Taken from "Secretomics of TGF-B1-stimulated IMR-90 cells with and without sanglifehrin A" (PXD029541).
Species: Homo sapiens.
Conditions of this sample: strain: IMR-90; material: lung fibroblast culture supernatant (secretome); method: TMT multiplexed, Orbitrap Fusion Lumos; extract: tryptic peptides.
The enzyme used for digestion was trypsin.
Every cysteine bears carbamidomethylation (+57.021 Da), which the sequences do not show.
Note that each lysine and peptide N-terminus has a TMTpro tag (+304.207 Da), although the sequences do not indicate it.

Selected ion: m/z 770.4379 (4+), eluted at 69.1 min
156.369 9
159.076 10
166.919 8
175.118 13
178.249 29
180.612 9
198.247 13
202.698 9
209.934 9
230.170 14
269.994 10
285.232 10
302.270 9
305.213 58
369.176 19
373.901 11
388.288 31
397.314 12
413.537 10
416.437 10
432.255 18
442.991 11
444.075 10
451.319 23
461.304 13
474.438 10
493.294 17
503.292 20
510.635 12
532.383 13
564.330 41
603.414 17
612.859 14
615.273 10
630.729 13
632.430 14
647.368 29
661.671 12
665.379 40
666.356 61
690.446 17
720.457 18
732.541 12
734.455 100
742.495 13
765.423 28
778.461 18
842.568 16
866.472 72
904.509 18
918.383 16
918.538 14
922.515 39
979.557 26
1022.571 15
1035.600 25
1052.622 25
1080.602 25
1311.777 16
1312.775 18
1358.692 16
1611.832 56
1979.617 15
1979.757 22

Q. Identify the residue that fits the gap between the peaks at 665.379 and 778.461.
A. Difference 113.082, in line with leucine or isoleucine (L/I) (residue mass 113.084).

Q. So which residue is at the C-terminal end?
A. Arginine, R.

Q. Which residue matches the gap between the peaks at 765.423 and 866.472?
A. Difference 101.049, in line with threonine (T) (residue mass 101.048).

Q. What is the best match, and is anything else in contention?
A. STATISGLKPGVDYTITVYAVTGR
Match confidence: 99%

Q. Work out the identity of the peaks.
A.
- 159.076: int TG
- 175.118: y1
- 305.213: cleaved tag
- 369.176: int PGVD
- 432.255: y4
- 493.294: b2
- 503.292: y5
- 564.330: b3
- 603.414: int GLK
- 647.368: b4-18
- 665.379: b4
- 666.356: y6
- 690.446: int SGLK
- 734.455: b9(2+)
- 765.423: y7
- 778.461: b5
- 866.472: y8
- 904.509: b7-18
- 918.538: b13(2+)
- 922.515: b7
- 979.557: y9
- 1022.571: y16(2+)
- 1035.600: b8
- 1080.602: y10
- 1358.692: y12
- 1611.832: y15

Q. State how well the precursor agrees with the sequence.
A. The error is -1.1 ppm, given a calculated m/z of 770.4387.